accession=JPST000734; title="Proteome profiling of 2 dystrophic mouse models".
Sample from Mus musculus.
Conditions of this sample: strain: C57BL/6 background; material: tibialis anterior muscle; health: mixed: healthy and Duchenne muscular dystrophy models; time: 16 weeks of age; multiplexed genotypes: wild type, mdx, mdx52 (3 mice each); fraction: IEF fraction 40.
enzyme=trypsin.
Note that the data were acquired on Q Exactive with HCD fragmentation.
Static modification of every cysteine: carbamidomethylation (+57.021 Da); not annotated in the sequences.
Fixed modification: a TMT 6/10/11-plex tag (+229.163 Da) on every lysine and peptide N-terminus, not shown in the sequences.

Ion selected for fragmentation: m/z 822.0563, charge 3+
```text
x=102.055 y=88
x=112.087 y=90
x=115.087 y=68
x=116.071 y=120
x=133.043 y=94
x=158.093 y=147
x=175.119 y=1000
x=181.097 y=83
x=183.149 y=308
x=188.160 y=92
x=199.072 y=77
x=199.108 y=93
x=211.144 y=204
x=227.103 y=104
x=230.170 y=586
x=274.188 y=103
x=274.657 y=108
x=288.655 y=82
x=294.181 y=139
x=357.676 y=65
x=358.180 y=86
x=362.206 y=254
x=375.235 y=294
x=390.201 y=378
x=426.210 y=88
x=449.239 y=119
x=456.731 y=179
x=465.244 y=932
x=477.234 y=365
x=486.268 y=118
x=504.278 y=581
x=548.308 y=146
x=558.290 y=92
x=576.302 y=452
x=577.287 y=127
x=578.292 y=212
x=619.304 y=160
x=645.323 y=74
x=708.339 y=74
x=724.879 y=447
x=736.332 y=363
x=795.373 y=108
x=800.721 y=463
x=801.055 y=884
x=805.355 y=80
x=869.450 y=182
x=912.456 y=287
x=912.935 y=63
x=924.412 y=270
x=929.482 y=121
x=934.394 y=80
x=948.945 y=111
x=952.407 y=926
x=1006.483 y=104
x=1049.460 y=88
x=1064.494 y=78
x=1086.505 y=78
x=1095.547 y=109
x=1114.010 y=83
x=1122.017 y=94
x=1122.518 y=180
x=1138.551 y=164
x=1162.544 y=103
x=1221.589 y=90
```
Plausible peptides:
1. CSVCSEPIM[Oxidation]PEPGRDETVR (high)
Precursor error: +3.1 ppm; Protein: Zyxin (Zyx, Q62523); Location: 496-514; Organism: Mus musculus
Peak labels:
| m/z | ion |
|---|---|
| 175.119 | y(1) |
| 465.244 | y(8)^2 |
| 952.407 | b(6) |
| 801.055 | prec-CH4SO^3 M+1 |
| 230.170 | intact tag |
| 504.278 | y(4) |
| 800.721 | prec-CH4SO^3 |
| 576.302 | b(3) |
| 390.201 | b(1) |
| 477.234 | b(2) |
| 736.332 | b(4) |
| 183.149 | int PI-CO |
| 375.235 | y(3) |
| 912.456 | y(8)-NH3 |
| 924.412 | a(6) |
| 362.206 | a(1) |
| 578.292 | y(10)^2 |
| 211.144 | int PI |
| 456.731 | y(8)-NH3^2 |
| 1138.551 | y(10)-NH3 |
| 619.304 | y(5) |
| 158.093 | y(1)-NH3 |
| 548.308 | a(3) |
| 929.482 | y(8) |
| 449.239 | a(2) |
| 486.268 | y(4)-H2O |
| 227.103 | int EP |
| 1162.544 | b(8) |
| 274.188 | y(2) |
| 133.043 | imm(C(cam)) |
| 199.108 | int EP-CO |
| 558.290 | b(3)-H2O |
| 112.087 | imm(R-NH3) |
| 426.210 | int PGRD |
| 102.055 | imm(E) |
| 1049.460 | b(7) |
| 358.180 | int PIM[Oxidation] |
| 934.394 | b(6)-H2O |
| 805.355 | b(5)-H2O |
| 708.339 | a(4) |